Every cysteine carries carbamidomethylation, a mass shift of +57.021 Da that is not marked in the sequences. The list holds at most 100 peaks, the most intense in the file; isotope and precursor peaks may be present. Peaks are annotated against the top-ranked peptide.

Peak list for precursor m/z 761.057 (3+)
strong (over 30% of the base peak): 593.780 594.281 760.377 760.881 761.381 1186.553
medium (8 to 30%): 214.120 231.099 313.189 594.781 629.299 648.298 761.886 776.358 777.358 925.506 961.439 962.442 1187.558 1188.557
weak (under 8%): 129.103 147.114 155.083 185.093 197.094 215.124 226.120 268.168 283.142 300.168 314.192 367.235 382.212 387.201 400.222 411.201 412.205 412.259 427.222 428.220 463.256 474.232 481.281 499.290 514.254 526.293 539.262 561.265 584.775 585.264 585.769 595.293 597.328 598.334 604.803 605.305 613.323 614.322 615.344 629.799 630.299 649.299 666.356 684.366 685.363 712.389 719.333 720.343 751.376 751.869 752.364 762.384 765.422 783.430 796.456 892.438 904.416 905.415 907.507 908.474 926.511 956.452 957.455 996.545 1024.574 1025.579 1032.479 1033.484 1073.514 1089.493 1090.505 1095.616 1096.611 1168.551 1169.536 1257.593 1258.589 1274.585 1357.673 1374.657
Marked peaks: 593.780 = y13++, 1186.553 = y13, 594.281 = y13++ isotope, 214.120 = b2, 1187.558 = y13 isotope, 776.358 = y8, 313.189 = b3, 648.298 = y6, 231.099 = y2, 961.439 = y10, 925.506 = b9, 594.781 = y13++ 2nd isotope, 777.358 = y8 isotope, 629.299 = y14++, 962.442 = y10 isotope, 1188.557 = y13 2nd isotope, 427.222 = int(PSLE), 1257.593 = y14, 411.201 = int(PGAGQ), 597.328 = int(PSLEVA), 412.259 = b4, 561.265 = y5, 719.333 = y7, 1089.493 = y12, 526.293 = int(PSLEV), 629.799 = y14++ isotope, 226.120 = int(APG), 926.511 = b9 isotope, 1258.589 = y14 isotope, 499.290 = b5, 155.083 = int(PG), 649.299 = y6 isotope, 585.264 = y13-NH3++, 904.416 = y9, 474.232 = y4, 1095.616 = b11, 584.775 = y13-H2O++, 1096.611 = b11 isotope, 630.299 = y14++ 2nd isotope, 1169.536 = y13-NH3, 400.222 = int(NVVS), 666.356 = b7-NH3, 283.142 = int(PGAG), 1033.484 = y11 isotope, 314.192 = b3 isotope, 215.124 = b2 isotope, 1032.479 = y11, 1168.551 = y13-H2O, 796.456 = b8, 905.415 = y9 isotope, 1024.574 = b10, 585.769 = y13-NH3++ isotope, 1090.505 = y12 isotope, 481.281 = b5-H2O, 268.168 = int(VAP), 387.201 = y3, 1025.579 = b10 isotope, 185.093 = int(SP), 412.205 = int(PGAGQ) isotope, 197.094 = b2-NH3, 598.334 = int(PSLEVA) isotope, 908.474 = b9-NH3
Rank 1: VNVVSPSLEVAPGAGQGASSSRPD (almost certain, 99%)
Modifications: none
Molecular formula: C95H157N29O36
Theoretical neutral mass: 2280.1346 Da
Matched intensity: 61%
Bond coverage: 19 of 23
Measured neutral mass: 2280.149 Da
Order not shown by the fragments: V1-N2, P6-L8, P23-D24

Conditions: The sample under study is from Homo sapiens. Peptide fragmentation: HCD.